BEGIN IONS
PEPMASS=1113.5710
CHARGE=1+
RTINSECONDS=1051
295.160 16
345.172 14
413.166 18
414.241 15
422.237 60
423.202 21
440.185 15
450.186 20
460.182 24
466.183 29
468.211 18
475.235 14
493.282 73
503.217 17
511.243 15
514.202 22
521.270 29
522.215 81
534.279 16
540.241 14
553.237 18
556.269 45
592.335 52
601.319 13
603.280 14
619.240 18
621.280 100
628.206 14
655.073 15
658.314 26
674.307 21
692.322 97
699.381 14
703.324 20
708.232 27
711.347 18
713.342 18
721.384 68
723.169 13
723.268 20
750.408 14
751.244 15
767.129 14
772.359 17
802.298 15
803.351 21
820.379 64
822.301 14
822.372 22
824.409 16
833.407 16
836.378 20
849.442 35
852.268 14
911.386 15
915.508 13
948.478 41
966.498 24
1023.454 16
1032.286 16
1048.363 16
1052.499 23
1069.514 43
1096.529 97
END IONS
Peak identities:
* 422.237 = y(3) +QKF
* 592.335 = y(5) +VA
* 721.384 = y(6) +E
* 849.442 = y(7) +Q
* 522.215 = b(4)
* 621.280 = b(5) +V
* 692.322 = b(6) +A
* 820.379 = b(7) +Q
* 948.478 = b(8) +K
* 603.280 = b(5)-18
* 674.307 = b(6)-18
* 803.351 = b(7)-17
* 1096.529 = prec-17
Call: TYQEVAQKF
P(correct): 90%
Also possible: none
Theoretical neutral mass: 1112.5502 Da
Mass error: +12.1 ppm
Cleavages seen: 7 of 8
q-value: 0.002
Stretches of unproven order: T1-Y2

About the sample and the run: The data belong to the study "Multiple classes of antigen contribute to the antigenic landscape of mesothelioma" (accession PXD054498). The sample is from Homo sapiens. Sample preparation did not include digestion with a protease. For these measurements the instrument was Bruker Daltonics timsTOF series.